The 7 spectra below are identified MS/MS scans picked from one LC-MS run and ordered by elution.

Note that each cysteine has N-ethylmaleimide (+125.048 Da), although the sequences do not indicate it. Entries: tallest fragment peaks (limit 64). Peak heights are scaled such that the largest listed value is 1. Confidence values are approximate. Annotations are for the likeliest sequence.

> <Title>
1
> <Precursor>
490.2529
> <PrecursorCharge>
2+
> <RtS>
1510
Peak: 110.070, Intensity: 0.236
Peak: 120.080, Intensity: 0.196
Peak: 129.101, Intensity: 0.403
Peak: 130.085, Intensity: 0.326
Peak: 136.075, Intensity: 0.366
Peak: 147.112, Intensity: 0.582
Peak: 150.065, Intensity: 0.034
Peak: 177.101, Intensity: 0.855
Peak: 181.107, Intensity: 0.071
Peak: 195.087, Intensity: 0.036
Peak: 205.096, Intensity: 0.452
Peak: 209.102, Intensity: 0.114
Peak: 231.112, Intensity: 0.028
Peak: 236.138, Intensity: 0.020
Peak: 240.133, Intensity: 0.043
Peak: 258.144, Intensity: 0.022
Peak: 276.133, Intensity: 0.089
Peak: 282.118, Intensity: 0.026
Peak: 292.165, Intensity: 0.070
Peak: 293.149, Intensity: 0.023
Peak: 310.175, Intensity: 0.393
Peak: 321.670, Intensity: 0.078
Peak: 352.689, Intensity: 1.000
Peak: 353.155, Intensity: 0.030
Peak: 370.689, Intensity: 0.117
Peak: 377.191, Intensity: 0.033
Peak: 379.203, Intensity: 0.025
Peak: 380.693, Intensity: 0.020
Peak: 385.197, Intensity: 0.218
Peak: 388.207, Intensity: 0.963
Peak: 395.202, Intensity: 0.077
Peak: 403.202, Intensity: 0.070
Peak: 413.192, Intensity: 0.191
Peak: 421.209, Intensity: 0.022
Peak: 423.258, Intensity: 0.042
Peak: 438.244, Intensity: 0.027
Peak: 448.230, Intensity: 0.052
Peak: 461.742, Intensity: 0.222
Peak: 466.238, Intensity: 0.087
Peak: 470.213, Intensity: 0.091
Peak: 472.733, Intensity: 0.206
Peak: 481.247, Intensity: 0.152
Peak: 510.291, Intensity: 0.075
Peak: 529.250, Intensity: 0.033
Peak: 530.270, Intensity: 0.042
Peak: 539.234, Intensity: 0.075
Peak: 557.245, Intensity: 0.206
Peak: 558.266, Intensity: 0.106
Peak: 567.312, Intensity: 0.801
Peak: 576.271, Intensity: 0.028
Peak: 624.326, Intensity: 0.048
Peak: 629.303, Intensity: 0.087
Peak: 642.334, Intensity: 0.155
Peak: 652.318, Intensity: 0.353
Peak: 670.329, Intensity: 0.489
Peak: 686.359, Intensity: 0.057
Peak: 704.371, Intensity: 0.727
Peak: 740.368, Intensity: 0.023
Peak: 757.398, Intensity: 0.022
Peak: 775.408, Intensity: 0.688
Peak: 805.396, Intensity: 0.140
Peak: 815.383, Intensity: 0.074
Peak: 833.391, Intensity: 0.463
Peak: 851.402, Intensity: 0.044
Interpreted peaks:
- 147.112: y1 +K
- 310.175: y2 +Y
- 423.258: y3 +I
- 510.291: y4 +S
- 567.312: y5 +G
- 704.371: y6 +H
- 352.689: y6^2
- 775.408: y7 +A
- 388.207: y7^2
- 461.742: y8^2 +F
- 205.096: b2 +GF
- 276.133: b3 +A
- 413.192: b4 +H
- 470.213: b5 +G
- 557.245: b6 +S
- 670.329: b7 +I
- 833.391: b8 +Y
- 129.101: y1-H2O
- 130.085: y1-NH3
- 292.165: y2-H2O
- 293.149: y2-NH3
- 686.359: y6-H2O
- 757.398: y7-H2O
- 379.203: y7-H2O^2
- 539.234: b6-H2O
- 652.318: b7-H2O
- 815.383: b8-H2O
- 177.101: a2
- 385.197: a4
- 529.250: a6
- 642.334: a7
- 805.396: a8
- 481.247: precursor-H2O^2
- 181.107: internal AH-CO
- 195.087: internal HG
- 209.102: internal AH
- 240.133: internal GSI-H2O
- 258.144: internal GSI
- 282.118: internal HGS
- 353.155: internal AHGS
- 395.202: internal HGSI
- 421.209: internal GSIY
- 110.070: imm. H
- 120.080: imm. F
- 136.075: imm. Y
Ranking:
1. GFAHGSIYK, firm
PTMs: none; Theoretical neutral mass: 978.4923 Da; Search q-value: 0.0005

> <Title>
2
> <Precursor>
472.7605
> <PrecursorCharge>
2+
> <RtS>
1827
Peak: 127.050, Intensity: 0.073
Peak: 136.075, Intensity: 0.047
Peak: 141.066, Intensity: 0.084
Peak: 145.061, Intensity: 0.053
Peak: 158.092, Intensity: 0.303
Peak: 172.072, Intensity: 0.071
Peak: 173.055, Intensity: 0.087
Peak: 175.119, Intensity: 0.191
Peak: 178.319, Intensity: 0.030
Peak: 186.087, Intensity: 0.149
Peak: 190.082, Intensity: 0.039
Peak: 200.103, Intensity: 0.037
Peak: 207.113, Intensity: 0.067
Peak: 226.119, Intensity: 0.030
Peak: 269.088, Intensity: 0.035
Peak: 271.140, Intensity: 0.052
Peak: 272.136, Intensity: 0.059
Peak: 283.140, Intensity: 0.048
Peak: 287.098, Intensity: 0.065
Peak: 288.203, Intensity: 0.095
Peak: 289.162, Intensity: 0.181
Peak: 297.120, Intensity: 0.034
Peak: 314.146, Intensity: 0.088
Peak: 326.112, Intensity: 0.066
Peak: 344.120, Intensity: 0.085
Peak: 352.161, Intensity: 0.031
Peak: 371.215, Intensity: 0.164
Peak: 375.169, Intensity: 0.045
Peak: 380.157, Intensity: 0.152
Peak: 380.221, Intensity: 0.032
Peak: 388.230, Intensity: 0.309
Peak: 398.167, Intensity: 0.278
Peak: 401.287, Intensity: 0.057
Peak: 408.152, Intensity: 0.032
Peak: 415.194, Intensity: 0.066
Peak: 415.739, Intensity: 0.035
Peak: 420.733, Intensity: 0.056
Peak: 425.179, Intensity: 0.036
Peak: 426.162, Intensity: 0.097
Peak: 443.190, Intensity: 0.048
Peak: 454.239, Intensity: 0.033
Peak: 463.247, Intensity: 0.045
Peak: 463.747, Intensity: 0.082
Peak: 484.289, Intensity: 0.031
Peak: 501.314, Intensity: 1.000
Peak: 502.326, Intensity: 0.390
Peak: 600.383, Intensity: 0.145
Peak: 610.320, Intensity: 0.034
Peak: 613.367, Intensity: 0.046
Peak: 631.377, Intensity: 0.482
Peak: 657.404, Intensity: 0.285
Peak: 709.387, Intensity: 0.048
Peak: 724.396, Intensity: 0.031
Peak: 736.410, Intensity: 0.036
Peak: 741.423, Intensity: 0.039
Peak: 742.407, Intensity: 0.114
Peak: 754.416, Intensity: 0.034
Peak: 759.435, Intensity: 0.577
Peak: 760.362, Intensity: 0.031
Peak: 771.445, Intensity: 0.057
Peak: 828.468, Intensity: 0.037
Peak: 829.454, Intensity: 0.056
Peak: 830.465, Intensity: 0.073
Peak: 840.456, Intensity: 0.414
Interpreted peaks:
- 175.119: y1 +R
- 288.203: y2 +I
- 401.287: y3 +L
- 631.377: y5 +ET
- 759.435: y6 +Q
- 380.221: y6^2
- 830.465: y7 +A
- 415.739: y7^2
- 186.087: b2 +NA
- 314.146: b3 +Q
- 443.190: b4 +E
- 613.367: y5-H2O
- 741.423: y6-H2O
- 742.407: y6-NH3
- 371.215: y6-H2O^2
- 297.120: b3-NH3
- 425.179: b4-H2O
- 426.162: b4-NH3
- 158.092: a2
- 415.194: a4
Ranking:
1. NAQETLIR, firm
PTMs: none; Theoretical neutral mass: 943.5087 Da; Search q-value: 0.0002

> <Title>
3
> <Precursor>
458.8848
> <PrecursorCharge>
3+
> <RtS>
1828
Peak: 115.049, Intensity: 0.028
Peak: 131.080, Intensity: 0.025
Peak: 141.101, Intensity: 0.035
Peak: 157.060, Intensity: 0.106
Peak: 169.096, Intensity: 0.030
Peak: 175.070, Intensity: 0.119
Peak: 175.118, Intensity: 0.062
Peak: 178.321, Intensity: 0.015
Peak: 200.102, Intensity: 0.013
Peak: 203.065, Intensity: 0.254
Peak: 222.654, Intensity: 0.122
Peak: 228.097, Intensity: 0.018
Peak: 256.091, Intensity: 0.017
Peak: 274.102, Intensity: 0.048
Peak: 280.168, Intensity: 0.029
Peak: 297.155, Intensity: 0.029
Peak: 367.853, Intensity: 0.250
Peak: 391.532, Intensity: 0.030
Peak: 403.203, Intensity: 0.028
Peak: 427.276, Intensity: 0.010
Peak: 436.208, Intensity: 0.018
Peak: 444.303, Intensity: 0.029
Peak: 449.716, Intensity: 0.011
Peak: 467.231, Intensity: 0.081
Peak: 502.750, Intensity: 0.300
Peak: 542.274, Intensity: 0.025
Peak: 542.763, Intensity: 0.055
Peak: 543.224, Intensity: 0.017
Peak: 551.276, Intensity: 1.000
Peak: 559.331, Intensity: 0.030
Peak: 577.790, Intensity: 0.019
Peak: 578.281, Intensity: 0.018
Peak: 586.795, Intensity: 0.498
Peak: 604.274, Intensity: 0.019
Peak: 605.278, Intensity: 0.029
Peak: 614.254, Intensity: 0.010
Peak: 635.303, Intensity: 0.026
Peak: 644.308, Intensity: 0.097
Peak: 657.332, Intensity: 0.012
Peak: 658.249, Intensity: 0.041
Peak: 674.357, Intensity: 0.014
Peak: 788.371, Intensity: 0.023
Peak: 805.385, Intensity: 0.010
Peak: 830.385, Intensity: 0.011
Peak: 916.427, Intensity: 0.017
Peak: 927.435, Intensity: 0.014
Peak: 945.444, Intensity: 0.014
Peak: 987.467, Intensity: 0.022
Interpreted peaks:
- 175.118: y1 +R
- 444.303: y3 +LR
- 222.654: y3^2
- 559.331: y4 +D
- 280.168: y4^2
- 674.357: y5 +D
- 403.203: y6^2 +M
- 467.231: y7^2 +Q
- 502.750: y8^2 +A
- 551.276: y9^2 +P
- 367.853: y9^3
- 586.795: y10^2 +A
- 391.532: y10^3
- 644.308: y11^2 +D
- 203.065: b2 +SD
- 274.102: b3 +A
- 427.276: y3-NH3
- 657.332: y5-NH3
- 788.371: y6-NH3
- 916.427: y7-NH3
- 987.467: y8-NH3
- 542.274: y9-H2O^2
- 542.763: y9-NH3^2
- 577.790: y10-H2O^2
- 578.281: y10-NH3^2
- 635.303: y11-H2O^2
- 256.091: b3-H2O
- 175.070: a2
- 141.101: internal AP-CO
- 169.096: internal AP
- 200.102: internal AQ
- 297.155: internal PAQ
- 543.224: internal PAQMD
- 658.249: internal PAQMDD
Ranking:
1. SDAPAQMDDLRR, firm
PTMs: none; Theoretical neutral mass: 1373.6358 Da; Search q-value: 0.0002

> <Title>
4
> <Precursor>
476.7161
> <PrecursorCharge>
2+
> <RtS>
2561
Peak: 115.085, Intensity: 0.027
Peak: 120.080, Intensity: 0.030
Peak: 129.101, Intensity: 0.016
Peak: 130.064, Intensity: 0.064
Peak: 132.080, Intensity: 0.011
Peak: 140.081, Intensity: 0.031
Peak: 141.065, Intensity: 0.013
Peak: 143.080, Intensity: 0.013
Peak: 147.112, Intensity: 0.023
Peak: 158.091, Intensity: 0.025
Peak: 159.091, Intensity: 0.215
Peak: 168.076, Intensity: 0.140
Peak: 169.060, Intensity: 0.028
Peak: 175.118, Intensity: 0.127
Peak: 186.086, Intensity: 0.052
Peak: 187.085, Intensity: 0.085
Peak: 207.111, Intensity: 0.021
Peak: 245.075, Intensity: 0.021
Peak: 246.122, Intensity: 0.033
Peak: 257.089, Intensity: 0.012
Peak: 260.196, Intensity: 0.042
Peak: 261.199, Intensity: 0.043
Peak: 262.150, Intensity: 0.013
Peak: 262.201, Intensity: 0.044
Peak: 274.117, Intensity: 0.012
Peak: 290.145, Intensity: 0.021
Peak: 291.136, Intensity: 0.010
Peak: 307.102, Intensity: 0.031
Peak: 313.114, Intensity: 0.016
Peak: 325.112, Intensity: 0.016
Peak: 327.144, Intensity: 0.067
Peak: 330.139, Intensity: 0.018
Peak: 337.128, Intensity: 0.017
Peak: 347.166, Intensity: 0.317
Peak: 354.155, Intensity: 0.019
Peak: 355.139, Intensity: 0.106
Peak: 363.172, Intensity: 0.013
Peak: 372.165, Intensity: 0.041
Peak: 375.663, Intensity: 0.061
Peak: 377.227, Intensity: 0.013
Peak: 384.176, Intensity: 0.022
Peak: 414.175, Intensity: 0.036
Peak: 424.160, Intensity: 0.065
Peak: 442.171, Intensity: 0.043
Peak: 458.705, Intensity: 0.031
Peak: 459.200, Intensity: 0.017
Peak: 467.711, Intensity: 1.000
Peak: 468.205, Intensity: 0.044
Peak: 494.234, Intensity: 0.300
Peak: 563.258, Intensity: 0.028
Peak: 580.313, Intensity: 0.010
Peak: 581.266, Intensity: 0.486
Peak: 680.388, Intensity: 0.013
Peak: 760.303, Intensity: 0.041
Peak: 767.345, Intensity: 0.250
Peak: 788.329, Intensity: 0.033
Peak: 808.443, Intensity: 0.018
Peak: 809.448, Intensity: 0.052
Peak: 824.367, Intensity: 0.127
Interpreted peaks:
- 175.118: y1 +R
- 290.145: y2 +D
- 347.166: y3 +G
- 494.234: y4 +F
- 581.266: y5 +S
- 291.136: y5^2
- 767.345: y6 +W
- 384.176: y6^2
- 824.367: y7 +G
- 186.086: b2 +QG
- 372.165: b3 +W
- 459.200: b4 +S
- 330.139: y3-NH3
- 563.258: y5-H2O
- 375.663: y6-NH3^2
- 168.076: b2-H2O
- 169.060: b2-NH3
- 354.155: b3-H2O
- 355.139: b3-NH3
- 442.171: b4-NH3
- 760.303: b7-H2O
- 158.091: a2
- 467.711: precursor-H2O^2
- 468.205: precursor-NH3^2
- 246.122: internal WS-CO
- 274.117: internal WS
- 120.080: imm. F
- 159.091: imm. W
Ranking:
1. QGWSFGDR, firm
PTMs: none; Theoretical neutral mass: 951.4199 Da; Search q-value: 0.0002

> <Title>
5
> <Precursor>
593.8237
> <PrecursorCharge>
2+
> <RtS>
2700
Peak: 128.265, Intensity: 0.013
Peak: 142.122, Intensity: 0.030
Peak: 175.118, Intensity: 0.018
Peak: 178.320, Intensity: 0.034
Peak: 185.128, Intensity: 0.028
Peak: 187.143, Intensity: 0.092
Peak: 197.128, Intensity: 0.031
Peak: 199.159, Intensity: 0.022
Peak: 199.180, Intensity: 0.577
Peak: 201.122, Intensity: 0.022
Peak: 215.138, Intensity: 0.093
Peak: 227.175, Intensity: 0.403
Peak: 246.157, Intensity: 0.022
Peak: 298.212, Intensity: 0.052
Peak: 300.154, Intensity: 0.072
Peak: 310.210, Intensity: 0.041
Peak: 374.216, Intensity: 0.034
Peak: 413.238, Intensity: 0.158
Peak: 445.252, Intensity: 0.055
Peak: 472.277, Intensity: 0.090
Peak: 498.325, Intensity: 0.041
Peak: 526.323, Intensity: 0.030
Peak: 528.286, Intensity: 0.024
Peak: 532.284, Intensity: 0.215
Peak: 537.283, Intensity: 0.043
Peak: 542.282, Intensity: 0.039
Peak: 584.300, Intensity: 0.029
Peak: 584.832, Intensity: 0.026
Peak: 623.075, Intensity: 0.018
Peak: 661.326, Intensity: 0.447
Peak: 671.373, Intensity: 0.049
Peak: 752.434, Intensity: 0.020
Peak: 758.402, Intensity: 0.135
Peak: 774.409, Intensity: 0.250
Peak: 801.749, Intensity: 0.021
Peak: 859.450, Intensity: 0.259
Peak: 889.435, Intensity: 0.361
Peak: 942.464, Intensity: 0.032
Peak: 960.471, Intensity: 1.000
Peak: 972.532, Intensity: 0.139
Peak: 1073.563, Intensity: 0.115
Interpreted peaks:
- 175.118: y1 +R
- 246.157: y2 +A
- 374.216: y3 +Q
- 445.252: y4 +A
- 532.284: y5 +S
- 661.326: y6 +E
- 774.409: y7 +I
- 889.435: y8 +D
- 960.471: y9 +A
- 1073.563: y10 +L
- 537.283: y10^2
- 227.175: b2 +LL
- 298.212: b3 +A
- 413.238: b4 +D
- 526.323: b5 +I
- 942.464: y9-H2O
- 199.180: a2
- 498.325: a5
- 185.128: internal LA
- 300.154: internal LAD
Ranking:
1. LLADIESAQAR, firm
PTMs: none; Theoretical neutral mass: 1185.6354 Da; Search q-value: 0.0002
Likely also present: ITITSAQPLDK (2+), giving b2 215.138, y4 472.277, y6 671.373, y7 758.402, y8 859.450, y9 972.532

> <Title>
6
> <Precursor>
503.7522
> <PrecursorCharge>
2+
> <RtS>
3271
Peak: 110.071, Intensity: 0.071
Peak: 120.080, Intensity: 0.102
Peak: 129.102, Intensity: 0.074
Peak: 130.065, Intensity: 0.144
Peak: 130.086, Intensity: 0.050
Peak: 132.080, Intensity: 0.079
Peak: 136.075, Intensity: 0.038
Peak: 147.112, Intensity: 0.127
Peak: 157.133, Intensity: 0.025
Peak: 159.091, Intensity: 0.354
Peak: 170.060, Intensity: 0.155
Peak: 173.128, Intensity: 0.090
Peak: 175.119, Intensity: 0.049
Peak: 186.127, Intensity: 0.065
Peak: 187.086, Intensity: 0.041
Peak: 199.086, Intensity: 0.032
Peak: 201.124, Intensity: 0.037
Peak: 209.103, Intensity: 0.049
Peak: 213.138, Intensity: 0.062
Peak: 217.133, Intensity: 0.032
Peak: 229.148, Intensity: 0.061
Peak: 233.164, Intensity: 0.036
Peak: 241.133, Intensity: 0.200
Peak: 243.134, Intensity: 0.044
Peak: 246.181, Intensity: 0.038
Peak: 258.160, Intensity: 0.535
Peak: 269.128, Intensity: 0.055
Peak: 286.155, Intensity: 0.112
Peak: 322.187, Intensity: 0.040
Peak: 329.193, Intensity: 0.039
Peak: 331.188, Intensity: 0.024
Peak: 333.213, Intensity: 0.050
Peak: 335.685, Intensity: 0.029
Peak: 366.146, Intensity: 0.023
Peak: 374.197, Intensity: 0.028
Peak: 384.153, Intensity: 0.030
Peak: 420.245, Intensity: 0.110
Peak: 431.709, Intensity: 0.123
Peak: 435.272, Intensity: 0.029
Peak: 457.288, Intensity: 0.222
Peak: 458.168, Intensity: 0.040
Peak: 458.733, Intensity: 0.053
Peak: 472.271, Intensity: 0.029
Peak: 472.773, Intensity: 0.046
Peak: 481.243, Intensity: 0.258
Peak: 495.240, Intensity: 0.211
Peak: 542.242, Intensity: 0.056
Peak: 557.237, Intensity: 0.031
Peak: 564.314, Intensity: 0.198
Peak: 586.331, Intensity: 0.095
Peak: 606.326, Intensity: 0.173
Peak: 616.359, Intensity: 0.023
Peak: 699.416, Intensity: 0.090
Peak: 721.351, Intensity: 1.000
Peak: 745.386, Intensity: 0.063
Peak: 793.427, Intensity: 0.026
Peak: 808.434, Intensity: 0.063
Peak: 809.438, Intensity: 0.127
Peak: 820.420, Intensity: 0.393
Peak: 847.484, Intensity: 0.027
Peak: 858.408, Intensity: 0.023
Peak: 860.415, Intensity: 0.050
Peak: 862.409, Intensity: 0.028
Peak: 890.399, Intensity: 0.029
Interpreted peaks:
- 147.112: y1 +K
- 246.181: y2 +V
- 333.213: y3 +S
- 420.245: y4 +S
- 606.326: y5 +W
- 721.351: y6 +D
- 820.420: y7 +V
- 286.155: b2 +WV
- 129.102: y1-H2O
- 130.086: y1-NH3
- 258.160: a2
- 495.240: precursor-NH3^2
- 159.091: imm. W
Ranking:
1. WVDWSSVK, firm
PTMs: none; Theoretical neutral mass: 1005.4920 Da; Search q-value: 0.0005
Likely also present: HAILEPFLEPGRK (3+), giving b2 209.103, b3 322.187, b4 435.272, y4 457.288, b5 564.314, y5 586.331, y6 699.416, b7 808.434

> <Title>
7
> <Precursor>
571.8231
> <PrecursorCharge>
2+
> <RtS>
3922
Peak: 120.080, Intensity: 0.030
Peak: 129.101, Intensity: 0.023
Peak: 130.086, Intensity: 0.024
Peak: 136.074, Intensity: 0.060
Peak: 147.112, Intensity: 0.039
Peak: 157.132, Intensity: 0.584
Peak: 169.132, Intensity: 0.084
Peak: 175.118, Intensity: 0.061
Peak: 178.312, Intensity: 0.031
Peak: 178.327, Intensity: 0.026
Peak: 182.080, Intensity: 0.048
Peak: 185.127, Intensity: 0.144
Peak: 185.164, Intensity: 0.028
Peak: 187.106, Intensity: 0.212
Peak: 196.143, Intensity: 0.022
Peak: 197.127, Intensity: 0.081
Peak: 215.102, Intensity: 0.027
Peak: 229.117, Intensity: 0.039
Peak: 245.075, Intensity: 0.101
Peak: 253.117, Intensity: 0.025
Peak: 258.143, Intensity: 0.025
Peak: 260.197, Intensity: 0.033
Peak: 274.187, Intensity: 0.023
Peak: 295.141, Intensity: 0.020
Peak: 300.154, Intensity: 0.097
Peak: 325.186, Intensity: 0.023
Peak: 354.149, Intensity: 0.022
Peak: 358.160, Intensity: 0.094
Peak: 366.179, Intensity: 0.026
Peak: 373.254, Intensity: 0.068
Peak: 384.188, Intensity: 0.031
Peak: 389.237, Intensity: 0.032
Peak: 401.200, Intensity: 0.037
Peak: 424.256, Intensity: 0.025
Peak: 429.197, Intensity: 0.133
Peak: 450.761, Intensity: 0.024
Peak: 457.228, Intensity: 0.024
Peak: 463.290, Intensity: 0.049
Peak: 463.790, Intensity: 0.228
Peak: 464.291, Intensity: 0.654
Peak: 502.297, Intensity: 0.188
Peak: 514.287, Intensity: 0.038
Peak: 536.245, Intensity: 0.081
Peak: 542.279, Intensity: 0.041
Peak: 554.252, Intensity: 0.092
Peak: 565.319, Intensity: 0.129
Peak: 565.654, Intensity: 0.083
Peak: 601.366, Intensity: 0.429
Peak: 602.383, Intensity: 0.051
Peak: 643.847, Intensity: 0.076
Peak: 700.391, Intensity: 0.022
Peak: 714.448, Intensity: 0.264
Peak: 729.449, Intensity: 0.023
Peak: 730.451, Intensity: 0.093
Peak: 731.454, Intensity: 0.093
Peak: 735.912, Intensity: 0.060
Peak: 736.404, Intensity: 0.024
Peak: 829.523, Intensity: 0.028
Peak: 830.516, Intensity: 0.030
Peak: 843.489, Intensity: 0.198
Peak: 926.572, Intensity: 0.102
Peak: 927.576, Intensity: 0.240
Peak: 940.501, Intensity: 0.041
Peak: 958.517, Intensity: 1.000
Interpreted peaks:
- 175.118: y1 +R
- 274.187: y2 +V
- 373.254: y3 +V
- 502.297: y4 +E
- 601.366: y5 +V
- 714.448: y6 +L
- 843.489: y7 +E
- 958.517: y8 +D
- 185.127: b2 +AI
- 300.154: b3 +D
- 429.197: b4 +E
- 542.279: b5 +L
- 940.501: y8-H2O
- 157.132: a2
- 401.200: a4
- 514.287: a5
- 229.117: internal ID
- 245.075: internal DE
- 358.160: internal IDE
- 457.228: internal DELV
Ranking:
1. AIDELVEVVR, firm
PTMs: none; Theoretical neutral mass: 1141.6343 Da; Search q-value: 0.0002; Protein: BY PROTMAP: gi|472581932|gb|EMS19640.1| threonine aldolase [Rhodosporidium toruloides NP11] gi|647394978|emb|CDR36214.1| RHTO0S01e16754g1_1 [Rhodosporidium toruloides] (FGENESH: predicted gene_1.765, A0A0K3C5G1)

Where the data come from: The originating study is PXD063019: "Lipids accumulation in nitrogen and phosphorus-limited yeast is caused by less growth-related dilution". Species listed for the study: Yarrowia lipolytica and Rhodotorula toruloides. The study tests whether lipid accumulation in nitrogen- or phosphorus-limited oleaginous yeasts comes from higher lipid biosynthetic flux or from less dilution by growth, using 13C-glucose tracing and quantitative proteomics in Rhodotorula toruloides and Yarrowia lipolytica. These runs are label-free, absolute-quantification proteomics of R. toruloides lysate spiked with the UPS2 standard and fractionated by reverse-phase HPLC. Experimental condition: strain: IFO0880; material: cells; method: label-free data-dependent acquisition, Orbitrap Fusion Lumos. Proteins were subjected to digestion with trypsin. For these spectra the fragmentation method was HCD.